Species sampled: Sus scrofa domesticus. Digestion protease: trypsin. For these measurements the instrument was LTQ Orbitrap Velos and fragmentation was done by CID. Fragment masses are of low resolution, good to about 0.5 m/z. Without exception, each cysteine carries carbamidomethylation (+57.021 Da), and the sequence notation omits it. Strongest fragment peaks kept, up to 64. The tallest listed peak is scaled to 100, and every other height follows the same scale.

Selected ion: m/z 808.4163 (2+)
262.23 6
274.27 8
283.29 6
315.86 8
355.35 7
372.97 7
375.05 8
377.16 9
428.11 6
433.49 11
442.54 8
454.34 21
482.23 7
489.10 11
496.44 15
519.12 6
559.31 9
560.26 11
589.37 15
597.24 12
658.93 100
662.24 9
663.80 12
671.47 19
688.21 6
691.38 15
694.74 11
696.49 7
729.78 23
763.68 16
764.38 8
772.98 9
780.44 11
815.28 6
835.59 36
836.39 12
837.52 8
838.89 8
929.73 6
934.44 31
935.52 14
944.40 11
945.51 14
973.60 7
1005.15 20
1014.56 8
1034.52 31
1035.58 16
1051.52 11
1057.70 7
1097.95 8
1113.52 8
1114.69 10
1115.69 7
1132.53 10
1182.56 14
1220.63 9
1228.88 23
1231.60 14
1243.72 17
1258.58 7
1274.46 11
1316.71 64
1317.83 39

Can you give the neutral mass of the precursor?
Taking the proton mass 1.00728 off the m/z and then multiplying by 2 gives 1614.818 Da.

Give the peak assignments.
y5 = 559.31, y6 = 688.21, y7 = 835.59, y8 = 934.44, y10 = 1132.53, y12 = 1316.71, y12^2+ = 658.93, b10 = 1057.70, b11 = 1114.69, b12 = 1243.72, y3-H2O = 355.35, y8 isotope = 935.52, y12 isotope = 1317.83

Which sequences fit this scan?
DAIPSVVVFEGEPEK [99%]